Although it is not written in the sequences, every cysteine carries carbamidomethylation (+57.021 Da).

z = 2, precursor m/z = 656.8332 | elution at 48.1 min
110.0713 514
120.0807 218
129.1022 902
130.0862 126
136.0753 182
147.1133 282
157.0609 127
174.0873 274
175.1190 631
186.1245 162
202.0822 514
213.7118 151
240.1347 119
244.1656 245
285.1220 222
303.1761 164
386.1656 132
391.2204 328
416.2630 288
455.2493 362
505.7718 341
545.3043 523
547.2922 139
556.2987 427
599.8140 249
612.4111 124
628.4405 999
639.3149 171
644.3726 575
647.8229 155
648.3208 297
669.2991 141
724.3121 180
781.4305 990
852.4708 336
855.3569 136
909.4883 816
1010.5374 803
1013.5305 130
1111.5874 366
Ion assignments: imm H at 110.07 | a2 at 174.09 | y1 at 175.12 | b2 at 202.08 | b3-H2O at 285.12 | y2 at 303.18 | b4-H2O at 386.17 | y6²⁺ at 391.22 | y3 at 416.26 | y8²⁺ at 455.25 | y9²⁺ at 505.77 | y4 at 545.30 | y10-H2O²⁺ at 547.29 | y10²⁺ at 556.30 | y11²⁺ at 599.81 | y5 at 644.37 | prec-H2O²⁺ at 647.82 | prec-NH3²⁺ at 648.32 | b7 at 669.30 | y6 at 781.43 | y7 at 852.47 | y8 at 909.49 | y9 at 1010.54 | y10 at 1111.59
Top hit: NSTTGAHVELQR
Confidence: confident
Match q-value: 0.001; Protein: K Homology domain-containing protein (DPMN_150610, A0A9D4FE32); Position in protein: 440-451; Measured neutral mass: 1311.652 Da; Termini: one end was not made by the enzyme; Order not fixed by the main ion series: none

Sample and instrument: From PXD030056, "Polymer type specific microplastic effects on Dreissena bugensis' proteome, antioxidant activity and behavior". Taxon: Dreissena rostriformis bugensis. Sample conditions: material: digestive gland. The protein sample was treated with trypsin for digestion. The instrument in this experiment was Q Exactive HF-X.